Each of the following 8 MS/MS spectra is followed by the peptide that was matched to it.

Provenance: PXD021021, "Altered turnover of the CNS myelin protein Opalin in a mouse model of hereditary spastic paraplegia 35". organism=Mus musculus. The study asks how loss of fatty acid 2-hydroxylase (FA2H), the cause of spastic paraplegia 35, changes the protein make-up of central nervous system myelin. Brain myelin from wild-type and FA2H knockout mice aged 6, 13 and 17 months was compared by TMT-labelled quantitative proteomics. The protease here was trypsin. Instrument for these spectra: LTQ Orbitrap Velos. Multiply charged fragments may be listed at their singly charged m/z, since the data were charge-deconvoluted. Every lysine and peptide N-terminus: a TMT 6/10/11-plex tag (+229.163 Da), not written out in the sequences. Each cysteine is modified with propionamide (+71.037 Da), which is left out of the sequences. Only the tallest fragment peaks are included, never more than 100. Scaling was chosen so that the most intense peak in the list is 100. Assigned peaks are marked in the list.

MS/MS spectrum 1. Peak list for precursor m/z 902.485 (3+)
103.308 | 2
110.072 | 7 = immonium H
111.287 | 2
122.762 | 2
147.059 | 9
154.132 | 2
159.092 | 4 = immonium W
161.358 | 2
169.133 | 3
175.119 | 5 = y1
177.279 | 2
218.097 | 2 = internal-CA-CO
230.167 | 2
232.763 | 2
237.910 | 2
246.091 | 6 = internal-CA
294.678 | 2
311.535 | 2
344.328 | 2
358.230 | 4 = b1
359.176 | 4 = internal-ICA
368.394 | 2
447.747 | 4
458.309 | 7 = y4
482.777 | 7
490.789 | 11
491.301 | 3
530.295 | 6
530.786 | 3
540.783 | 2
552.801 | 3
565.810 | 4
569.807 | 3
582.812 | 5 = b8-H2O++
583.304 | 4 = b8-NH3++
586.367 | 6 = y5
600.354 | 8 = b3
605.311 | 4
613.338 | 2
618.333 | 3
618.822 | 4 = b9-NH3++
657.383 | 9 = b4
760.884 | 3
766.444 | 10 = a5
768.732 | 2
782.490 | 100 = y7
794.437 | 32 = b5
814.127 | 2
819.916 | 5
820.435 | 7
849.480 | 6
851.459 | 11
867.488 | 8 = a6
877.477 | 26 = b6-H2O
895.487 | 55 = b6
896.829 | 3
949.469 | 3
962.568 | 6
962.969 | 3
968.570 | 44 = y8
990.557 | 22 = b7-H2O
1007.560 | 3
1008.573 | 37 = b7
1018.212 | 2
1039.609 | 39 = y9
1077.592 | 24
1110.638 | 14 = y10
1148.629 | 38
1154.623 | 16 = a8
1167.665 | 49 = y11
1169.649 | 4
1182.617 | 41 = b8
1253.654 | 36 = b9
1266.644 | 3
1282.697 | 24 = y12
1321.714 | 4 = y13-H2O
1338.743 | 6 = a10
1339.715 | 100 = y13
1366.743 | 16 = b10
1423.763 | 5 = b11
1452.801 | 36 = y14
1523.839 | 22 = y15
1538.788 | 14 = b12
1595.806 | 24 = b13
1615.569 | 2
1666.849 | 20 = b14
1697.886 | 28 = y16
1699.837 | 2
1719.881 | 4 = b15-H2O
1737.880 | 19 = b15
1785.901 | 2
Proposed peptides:
* QIEGHTICALGDGAAWPVQGLIR, probability 99%
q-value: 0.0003
Precursor neutral mass: 2704.433 Da

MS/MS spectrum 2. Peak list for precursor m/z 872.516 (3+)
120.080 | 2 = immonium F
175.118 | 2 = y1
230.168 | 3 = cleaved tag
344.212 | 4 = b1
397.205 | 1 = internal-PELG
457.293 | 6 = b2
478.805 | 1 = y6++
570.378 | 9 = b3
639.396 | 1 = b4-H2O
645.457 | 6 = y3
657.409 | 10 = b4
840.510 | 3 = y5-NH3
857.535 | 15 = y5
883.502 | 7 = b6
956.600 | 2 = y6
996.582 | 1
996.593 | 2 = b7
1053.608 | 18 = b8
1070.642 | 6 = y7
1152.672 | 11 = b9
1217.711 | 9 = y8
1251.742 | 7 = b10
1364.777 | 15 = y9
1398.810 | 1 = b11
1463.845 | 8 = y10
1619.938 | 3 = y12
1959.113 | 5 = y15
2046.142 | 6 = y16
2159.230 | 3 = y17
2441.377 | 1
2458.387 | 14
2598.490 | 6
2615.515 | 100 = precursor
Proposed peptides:
* NLISPELGVVFFNVPDKLR, probability 99%
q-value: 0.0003
Precursor neutral mass: 2614.526 Da

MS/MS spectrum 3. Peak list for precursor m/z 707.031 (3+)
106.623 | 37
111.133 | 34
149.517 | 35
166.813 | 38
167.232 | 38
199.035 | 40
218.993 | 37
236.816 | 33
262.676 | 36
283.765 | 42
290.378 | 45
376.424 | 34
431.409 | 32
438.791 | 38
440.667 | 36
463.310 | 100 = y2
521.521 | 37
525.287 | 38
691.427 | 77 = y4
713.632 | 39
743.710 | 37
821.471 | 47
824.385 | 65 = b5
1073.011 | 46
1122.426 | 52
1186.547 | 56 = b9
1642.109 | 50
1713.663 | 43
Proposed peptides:
* TCGFDFSGALEDISK, probability 90%
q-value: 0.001
Precursor neutral mass: 2118.071 Da

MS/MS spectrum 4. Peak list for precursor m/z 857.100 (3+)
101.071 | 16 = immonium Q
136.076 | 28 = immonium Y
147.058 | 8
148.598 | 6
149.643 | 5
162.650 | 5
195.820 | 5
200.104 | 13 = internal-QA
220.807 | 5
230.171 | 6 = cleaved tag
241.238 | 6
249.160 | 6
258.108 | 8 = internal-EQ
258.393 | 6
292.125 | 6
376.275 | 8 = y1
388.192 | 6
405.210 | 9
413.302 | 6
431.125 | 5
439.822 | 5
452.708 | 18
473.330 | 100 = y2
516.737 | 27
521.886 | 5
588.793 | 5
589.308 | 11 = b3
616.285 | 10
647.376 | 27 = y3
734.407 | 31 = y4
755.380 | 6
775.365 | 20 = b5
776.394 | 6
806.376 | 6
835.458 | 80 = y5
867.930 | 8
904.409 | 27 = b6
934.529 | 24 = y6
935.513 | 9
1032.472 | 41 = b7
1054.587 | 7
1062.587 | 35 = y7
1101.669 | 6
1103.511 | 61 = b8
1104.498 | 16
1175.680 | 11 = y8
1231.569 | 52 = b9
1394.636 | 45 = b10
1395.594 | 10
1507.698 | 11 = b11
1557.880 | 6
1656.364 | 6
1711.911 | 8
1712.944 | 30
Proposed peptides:
* ETEGEEQAQYLQVTSCPK, probability 99%
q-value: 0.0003
Precursor neutral mass: 2568.278 Da

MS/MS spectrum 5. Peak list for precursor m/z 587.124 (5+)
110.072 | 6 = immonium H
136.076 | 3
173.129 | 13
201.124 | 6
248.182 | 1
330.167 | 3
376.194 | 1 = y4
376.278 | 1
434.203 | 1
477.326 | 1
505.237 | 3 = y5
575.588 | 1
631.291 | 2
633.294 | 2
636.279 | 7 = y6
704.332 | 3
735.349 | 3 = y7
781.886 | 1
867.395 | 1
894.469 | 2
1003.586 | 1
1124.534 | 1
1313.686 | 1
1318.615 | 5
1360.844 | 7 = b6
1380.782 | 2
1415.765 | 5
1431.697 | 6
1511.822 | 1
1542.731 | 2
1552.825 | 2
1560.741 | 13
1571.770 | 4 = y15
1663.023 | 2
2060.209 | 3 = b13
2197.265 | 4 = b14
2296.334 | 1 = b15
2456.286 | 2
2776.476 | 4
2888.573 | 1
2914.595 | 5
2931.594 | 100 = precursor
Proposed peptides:
* KSVDKDPMLLSGTHVMEGSGR, probability 90%
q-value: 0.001
Precursor neutral mass: 2930.584 Da

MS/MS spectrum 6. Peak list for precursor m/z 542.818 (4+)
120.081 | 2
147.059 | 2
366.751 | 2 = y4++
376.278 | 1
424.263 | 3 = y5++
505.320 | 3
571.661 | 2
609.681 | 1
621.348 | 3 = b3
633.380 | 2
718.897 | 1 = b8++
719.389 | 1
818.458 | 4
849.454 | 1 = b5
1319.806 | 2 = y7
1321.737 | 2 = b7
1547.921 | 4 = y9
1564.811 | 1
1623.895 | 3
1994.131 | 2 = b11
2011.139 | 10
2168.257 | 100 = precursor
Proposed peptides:
* LYDLDKDDKISR, probability 90%
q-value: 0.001
Precursor neutral mass: 2167.243 Da

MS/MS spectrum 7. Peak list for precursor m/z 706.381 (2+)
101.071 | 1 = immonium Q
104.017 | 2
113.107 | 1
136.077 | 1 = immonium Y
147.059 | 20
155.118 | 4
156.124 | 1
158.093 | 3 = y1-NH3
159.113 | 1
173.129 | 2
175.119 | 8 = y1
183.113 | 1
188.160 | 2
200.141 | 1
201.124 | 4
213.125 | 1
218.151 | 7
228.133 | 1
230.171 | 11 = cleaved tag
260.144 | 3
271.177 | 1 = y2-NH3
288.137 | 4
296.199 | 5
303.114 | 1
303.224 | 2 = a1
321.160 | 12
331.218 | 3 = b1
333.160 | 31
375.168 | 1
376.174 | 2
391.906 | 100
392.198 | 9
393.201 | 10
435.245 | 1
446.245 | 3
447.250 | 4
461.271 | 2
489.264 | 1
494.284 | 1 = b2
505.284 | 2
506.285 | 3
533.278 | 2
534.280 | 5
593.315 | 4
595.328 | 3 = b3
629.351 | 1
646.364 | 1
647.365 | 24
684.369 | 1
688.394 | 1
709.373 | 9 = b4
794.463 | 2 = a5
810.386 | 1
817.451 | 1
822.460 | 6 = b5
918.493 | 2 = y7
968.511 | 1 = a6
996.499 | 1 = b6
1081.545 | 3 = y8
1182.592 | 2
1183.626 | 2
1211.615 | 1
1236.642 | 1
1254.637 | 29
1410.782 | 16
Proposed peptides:
* TYTNLCQLR, probability 90%
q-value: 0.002
Precursor neutral mass: 1410.747 Da

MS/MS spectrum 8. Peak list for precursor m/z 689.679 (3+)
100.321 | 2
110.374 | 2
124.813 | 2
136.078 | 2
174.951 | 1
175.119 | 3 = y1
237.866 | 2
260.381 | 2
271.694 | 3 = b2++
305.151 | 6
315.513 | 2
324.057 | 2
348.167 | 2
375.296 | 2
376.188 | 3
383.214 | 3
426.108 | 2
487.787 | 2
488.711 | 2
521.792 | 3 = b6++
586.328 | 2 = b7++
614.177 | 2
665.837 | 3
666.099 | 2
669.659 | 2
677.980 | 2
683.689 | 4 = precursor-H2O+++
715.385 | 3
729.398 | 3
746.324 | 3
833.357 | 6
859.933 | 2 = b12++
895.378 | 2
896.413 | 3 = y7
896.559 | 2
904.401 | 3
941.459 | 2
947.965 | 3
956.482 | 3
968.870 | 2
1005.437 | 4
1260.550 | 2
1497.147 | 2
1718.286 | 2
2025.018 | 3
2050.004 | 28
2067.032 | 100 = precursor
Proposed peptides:
* RRELEEETNAFNCR, probability 90%
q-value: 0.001
Precursor neutral mass: 2066.015 Da